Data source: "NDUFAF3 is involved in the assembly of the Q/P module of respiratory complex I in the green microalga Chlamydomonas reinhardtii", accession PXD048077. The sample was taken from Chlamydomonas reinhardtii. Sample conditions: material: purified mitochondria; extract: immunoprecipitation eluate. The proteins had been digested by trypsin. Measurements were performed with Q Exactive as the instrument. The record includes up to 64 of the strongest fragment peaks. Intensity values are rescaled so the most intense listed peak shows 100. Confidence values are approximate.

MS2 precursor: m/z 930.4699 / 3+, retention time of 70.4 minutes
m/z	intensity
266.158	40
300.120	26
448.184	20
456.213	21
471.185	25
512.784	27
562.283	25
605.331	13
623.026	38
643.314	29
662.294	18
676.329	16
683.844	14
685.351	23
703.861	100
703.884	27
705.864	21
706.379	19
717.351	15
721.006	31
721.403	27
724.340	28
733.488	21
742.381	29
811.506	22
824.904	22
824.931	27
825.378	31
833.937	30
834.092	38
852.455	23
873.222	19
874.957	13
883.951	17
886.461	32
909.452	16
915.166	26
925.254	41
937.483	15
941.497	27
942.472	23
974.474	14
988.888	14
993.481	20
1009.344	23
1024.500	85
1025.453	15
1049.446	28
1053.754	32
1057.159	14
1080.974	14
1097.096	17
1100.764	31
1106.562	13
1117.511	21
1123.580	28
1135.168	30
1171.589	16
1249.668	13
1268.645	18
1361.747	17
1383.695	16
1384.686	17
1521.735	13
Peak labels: y13(2+) = 703.861, y9 = 1024.500, b17(2+) = 833.937, y10 = 1123.580, b17-H2O(2+) = 824.931, internal-DPS = 300.120, y10(2+) = 562.283, y7 = 852.455, b13 = 1268.645, b7 = 676.329, y8 = 909.452, b14 = 1383.695, y14 = 1521.735
First choice: TAFEGGLGHSLVVDPSVVDGFTNETLK
Match confidence: very likely
Modified residues: none | Elemental formula: C124H193N31O42 | Mass error: -1.5 ppm | From protein: Uncharacterized protein (CHLRE_12g509750v5, A8IKI9) | Protein positions: 217-243 | Neutral mass: 2788.388 Da | Order not shown by the fragments: T1-L7, G8-V13, P15-V17, F21-K27